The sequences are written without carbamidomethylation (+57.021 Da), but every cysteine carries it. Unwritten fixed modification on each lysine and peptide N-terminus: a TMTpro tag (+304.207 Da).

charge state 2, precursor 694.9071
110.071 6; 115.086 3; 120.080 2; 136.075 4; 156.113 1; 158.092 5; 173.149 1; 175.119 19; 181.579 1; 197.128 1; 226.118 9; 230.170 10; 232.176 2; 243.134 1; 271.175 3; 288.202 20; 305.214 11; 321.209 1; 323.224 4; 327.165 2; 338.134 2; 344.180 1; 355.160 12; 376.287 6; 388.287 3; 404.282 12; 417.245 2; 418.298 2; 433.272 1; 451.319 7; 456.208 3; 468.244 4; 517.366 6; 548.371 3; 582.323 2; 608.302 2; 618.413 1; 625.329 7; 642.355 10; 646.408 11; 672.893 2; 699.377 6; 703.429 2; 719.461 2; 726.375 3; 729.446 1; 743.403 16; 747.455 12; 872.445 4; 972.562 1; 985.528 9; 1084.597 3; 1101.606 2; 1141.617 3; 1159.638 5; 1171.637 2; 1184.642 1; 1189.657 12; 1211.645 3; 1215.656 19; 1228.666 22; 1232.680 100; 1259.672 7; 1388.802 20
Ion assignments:
* 175.119 = y1
* 288.202 = y2
* 417.245 = y3
* 642.355 = y5
* 743.403 = y6
* 872.445 = y7
* 985.528 = y8
* 404.282 = b1
* 517.366 = b2
* 646.408 = b3
* 747.455 = b4
* 972.562 = b6
* 1101.606 = b7
* 158.092 = y1-NH3
* 271.175 = y2-NH3
* 625.329 = y5-NH3
* 726.375 = y6-NH3
* 729.446 = b4-H2O
* 376.287 = a1
* 618.413 = a3
* 719.461 = a4
* 1388.802 = prec
* 327.165 = int(TPQ)
* 344.180 = int(LET)
* 355.160 = int(PQE)
* 456.208 = int(ETPQ)
* 468.244 = int(PQEI)
* 305.214 = tag ion
Interpretation: VLETPQEIR (99%)
Calculated mass: 1387.7996 Da
Matched intensity: 45%
Bond coverage: 7 of 8
Species: Mus musculus

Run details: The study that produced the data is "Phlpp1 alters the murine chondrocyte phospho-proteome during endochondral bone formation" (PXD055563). The sample originates from Mus musculus. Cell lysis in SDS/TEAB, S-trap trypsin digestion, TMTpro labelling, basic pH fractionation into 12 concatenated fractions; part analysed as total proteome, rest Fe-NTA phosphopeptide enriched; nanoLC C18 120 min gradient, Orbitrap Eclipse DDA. The digesting enzyme was trypsin.